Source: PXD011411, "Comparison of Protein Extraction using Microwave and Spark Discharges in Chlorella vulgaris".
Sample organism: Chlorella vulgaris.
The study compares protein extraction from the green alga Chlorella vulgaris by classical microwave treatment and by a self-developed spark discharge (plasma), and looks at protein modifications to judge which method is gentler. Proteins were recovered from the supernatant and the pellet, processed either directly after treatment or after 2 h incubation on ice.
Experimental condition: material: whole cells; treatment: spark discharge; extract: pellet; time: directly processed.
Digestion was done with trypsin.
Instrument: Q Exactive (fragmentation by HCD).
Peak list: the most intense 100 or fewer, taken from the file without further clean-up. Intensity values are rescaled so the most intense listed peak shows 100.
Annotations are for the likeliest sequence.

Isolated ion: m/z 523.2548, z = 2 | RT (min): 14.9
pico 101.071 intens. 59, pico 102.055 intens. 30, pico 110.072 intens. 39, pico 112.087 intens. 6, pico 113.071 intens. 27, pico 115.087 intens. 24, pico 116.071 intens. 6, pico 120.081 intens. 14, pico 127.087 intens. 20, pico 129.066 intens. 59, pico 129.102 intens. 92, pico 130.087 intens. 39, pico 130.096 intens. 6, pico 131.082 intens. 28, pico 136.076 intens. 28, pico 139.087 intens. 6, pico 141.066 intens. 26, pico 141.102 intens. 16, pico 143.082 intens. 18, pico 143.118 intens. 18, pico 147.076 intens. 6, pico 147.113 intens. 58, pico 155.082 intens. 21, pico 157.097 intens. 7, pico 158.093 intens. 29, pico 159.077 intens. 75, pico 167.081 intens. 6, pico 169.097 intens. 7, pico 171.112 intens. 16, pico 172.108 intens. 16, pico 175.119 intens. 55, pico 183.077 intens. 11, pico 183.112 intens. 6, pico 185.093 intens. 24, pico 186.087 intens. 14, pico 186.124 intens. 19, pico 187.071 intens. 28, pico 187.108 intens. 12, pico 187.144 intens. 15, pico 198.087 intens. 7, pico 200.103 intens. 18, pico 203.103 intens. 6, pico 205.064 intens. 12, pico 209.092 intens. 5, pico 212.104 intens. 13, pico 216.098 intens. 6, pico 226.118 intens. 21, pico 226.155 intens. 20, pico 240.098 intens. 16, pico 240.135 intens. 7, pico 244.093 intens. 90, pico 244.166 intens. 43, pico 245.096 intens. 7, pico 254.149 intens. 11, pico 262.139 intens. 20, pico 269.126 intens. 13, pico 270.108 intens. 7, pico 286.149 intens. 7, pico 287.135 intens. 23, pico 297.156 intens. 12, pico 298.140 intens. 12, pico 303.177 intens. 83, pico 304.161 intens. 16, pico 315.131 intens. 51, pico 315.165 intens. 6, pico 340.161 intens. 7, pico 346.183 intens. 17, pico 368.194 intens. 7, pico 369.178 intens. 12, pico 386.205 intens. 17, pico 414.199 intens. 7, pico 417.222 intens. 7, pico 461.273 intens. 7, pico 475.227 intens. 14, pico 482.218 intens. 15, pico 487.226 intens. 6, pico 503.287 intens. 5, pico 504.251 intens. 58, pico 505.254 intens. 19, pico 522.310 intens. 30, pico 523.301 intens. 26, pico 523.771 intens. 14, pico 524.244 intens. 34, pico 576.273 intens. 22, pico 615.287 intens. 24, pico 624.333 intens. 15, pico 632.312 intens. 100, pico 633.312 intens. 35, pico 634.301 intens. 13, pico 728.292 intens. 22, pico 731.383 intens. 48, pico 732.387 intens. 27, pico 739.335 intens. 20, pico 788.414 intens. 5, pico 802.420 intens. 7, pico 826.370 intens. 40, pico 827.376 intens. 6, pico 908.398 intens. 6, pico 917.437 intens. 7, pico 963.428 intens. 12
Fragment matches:
101.071 → a2+
112.087 → imm R-NH3
129.066 → b2+
158.093 → y1-NH3+
175.119 → y1+
216.098 → a3+
244.093 → b3+
245.096 → b3+ isotope
287.135 → a4+
297.156 → int VQS-H2O
315.131 → b4+
315.165 → int VQS
346.183 → y3+
386.205 → a5+
414.199 → b5+
417.222 → y4+
487.226 → y5-NH3+
504.251 → y5+
505.254 → y5+ isotope
615.287 → y6-NH3+
632.312 → y6+
633.312 → y6+ isotope
731.383 → y7+
732.387 → y7+ isotope
739.335 → b9-H2O+
802.420 → y8+
917.437 → y9+
Plausible peptides:
- AGDAVQSAGNR (99%)
Modified residues: none
Monoisotopic mass: 1044.4948 Da
Protein match: Antifreeze protein (D9Q98_007846, A0A9D4THN4)
Species: Chlorella vulgaris
Observed mass: 1044.495 Da
Residues whose order the peaks leave open: A1-G2, G9-N10